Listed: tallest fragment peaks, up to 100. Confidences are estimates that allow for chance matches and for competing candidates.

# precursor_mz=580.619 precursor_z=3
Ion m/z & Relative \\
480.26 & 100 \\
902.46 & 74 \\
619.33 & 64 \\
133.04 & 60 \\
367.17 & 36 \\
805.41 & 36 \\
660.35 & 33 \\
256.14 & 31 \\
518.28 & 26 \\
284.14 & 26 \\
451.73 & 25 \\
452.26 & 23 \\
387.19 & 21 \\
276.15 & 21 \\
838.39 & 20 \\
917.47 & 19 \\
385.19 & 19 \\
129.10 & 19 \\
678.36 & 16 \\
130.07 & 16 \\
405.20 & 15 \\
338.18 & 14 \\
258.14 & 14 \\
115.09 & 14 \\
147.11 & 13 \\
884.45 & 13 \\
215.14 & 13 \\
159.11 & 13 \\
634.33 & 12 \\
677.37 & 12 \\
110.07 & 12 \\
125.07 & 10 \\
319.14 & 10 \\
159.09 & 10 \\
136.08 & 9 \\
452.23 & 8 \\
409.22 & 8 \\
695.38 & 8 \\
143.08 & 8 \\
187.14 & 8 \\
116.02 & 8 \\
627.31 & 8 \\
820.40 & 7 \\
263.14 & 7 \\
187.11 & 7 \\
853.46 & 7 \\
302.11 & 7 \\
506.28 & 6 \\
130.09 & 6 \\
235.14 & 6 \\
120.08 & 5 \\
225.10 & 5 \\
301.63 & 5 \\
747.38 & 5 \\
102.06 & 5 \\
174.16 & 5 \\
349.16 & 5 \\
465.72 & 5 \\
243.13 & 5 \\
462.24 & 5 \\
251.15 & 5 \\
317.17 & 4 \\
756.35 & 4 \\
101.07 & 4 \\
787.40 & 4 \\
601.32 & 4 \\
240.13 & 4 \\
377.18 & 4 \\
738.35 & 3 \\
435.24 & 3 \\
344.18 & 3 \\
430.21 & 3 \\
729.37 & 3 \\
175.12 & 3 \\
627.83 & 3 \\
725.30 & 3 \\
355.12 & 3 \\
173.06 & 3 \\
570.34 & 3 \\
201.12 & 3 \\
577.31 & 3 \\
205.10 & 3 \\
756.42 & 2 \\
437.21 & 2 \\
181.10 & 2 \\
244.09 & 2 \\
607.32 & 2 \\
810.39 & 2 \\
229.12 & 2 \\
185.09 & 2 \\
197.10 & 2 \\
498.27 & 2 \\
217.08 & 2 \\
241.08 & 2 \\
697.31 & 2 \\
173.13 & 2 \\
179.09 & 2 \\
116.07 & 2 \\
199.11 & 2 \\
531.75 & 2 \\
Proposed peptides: {"AASHLPTC[+57.0215]PWTIEEK": "99%"}
Mods: carbamidomethylation on C8; Chemical formula: C77H118N20O24S; Monoisotopic mass: 1738.8349 Da; Intensity explained: 77%; Backbone bonds with an ion: 12 of 14; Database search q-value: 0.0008; Specificity: one end was not made by the enzyme
Explained peaks:
y(1): 147.11
y(2): 276.15
y(3): 405.20
y(4): 518.28
y(5): 619.33
y(6): 805.41
y(7): 902.46
y(7)²⁺: 451.73
y(8)²⁺: 531.75
b(2): 143.08
b(4): 367.17
b(5): 480.26
b(6): 577.31
b(7): 678.36
b(8): 838.39
y(1)-H2O: 129.10
y(1)-NH3: 130.09
y(2)-H2O: 258.14
y(3)-H2O: 387.19
y(5)-H2O: 601.32
y(6)-H2O: 787.40
y(7)-H2O: 884.45
b(2)-H2O: 125.07
b(4)-H2O: 349.16
b(5)-H2O: 462.24
b(7)-H2O: 660.35
a(2): 115.09
a(5): 452.26
a(8): 810.39
int PT-H2O: 181.10
int TI-CO: 187.14
int SH-CO: 197.10
int PT: 199.11
int TI: 215.14
int SH: 225.10
int IE: 243.13
int HL: 251.15
int PW-CO: 256.14
int PW: 284.14
int SHL: 338.18
int TIE: 344.18
int PWT: 385.19
int ASHL: 409.22
int SHLP: 435.24
int PWTI: 498.27
int PWTIE: 627.31
int PWTIEE: 756.35
immonium E: 102.06
immonium H: 110.07
immonium C(cam): 133.04
immonium W: 159.09

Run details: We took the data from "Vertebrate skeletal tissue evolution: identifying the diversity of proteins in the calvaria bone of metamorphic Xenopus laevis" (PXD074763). Sample from Xenopus laevis. The sample: material: calvaria bone (frontoparietal); time: stage NF60 (metamorphic tadpole). Protein cleavage by trypsin. Instrument for these spectra: Q Exactive HF-X. Note that fragments of known charge are reported as if singly charged.